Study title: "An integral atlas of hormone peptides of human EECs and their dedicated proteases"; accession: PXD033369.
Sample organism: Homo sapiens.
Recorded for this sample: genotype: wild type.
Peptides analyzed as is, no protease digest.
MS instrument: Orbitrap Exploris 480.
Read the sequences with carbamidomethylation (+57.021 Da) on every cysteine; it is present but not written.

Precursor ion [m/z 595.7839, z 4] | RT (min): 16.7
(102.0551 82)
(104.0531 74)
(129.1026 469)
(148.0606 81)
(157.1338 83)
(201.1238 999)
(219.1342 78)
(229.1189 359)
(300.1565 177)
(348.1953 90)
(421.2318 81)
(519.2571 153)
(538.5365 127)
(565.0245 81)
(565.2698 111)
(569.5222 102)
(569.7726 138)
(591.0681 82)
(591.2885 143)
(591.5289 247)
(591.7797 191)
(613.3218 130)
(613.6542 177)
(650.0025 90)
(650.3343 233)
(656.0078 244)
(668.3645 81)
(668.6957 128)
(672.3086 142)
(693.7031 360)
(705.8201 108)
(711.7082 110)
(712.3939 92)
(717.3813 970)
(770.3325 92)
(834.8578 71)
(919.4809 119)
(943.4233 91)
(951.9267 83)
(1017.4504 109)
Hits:
#1 KRLEGQEEEEDNRDSSMKLS (high)
Theoretical neutral mass: 2379.0972 Da
Share of listed intensity explained: 39%
Bond coverage: 7 of 19
Taxon: Homo sapiens
Measured neutral mass: 2379.106 Da
Order not shown by the fragments: K1-Q6, E9-D11, N12-S16, L19-S20
Assignments: imm. E (102.0551), imm. M (104.0531), y2-18 (201.1238), y2 (219.1342), LEG internal (300.1565), b6-17^2 (348.1953), b7^2 (421.2318), y9^2 (519.2571), precursor-17^4 (591.5289), precursor-17^4 iso1 (591.7797), b11^2 (672.3086), y12^2 (705.8201), y13^2 (770.3325), y14^2 (834.8578), b16-17^2 (943.4233), b16^2 (951.9267), b17^2 (1017.4504)